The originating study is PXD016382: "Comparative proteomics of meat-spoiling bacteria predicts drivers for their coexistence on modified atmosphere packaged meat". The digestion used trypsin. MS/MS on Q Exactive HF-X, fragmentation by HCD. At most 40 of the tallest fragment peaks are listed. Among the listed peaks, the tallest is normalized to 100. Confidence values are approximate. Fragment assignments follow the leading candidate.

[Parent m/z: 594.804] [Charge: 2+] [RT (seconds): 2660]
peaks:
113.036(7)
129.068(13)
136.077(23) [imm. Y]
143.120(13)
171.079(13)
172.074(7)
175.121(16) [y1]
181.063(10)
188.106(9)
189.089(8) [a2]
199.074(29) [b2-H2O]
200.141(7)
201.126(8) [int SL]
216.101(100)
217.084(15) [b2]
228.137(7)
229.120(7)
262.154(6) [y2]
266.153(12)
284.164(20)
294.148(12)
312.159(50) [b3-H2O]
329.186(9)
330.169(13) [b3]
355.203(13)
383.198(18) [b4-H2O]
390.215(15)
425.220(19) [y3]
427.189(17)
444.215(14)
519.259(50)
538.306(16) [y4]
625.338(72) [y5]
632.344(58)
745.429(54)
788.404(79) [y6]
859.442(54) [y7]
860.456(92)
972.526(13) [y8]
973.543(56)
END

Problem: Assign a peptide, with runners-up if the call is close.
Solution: ESLAYSIYSR - firm
Likely co-fragmented peptide: TNLDLIENTR (2+), giving b2 216.101, b3 329.186, y3 390.215, b4 444.215, y4 519.259, y5 632.344, y6 745.429, y7 860.456, y8 973.543